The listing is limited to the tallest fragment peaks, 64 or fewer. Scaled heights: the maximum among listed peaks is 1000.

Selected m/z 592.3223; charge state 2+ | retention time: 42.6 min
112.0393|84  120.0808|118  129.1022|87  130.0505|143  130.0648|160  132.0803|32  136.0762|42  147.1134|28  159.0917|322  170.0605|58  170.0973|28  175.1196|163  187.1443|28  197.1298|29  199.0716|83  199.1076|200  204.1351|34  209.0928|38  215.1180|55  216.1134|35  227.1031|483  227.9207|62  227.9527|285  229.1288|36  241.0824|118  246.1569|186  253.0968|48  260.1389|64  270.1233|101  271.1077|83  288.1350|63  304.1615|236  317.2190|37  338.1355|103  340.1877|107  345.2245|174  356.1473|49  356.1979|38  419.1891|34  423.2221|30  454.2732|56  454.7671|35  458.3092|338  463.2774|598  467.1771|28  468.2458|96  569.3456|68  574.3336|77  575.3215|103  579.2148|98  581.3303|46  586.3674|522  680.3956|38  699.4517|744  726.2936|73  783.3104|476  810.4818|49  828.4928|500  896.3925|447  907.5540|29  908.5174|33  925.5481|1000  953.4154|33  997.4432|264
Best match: (+42.01)-SEPELQLVAR
Match confidence: almost certain
Chemical formula: C51H86N14O18; Calculated mass: 1182.6245 Da; Share of listed intensity explained: 60%; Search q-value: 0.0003; Measured neutral mass: 1182.630 Da
Ion assignments: b1 130.0505 | y1 175.1196 | internal EP-CO 199.1076 | internal EP-H2O 209.0928 | internal EP 227.1031 | y2-NH3 229.1288 | b2-H2O 241.0824 | y2 246.1569 | b3-H2O 338.1355 | internal PEL 340.1877 | y3 345.2245 | b3 356.1473 | y8-H2O^2 454.2732 | y8-NH3^2 454.7671 | y4 458.3092 | y8^2 463.2774 | b4-H2O 467.1771 | internal PELQ 468.2458 | y5-NH3 569.3456 | internal PELQL 581.3303 | y5 586.3674 | internal PELQLV 680.3956 | y6 699.4517 | y7-H2O 810.4818 | y7 828.4928 | y8-NH3 908.5174 | y8 925.5481
Likely interfering peptide: WTLGFC(+57.02)DER/2 at m/z 592.27, with b2 288.1350 | y2 304.1615 | y3 419.1891 | y5 726.2936 | y6 783.3104 | y7 896.3925 | y8 997.4432

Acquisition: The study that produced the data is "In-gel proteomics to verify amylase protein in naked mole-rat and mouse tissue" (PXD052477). The study covers Mus musculus and Heterocephalus glaber. Peptides were generated by digestion with trypsin. How were the spectra acquired? On Orbitrap Exploris 480, using HCD.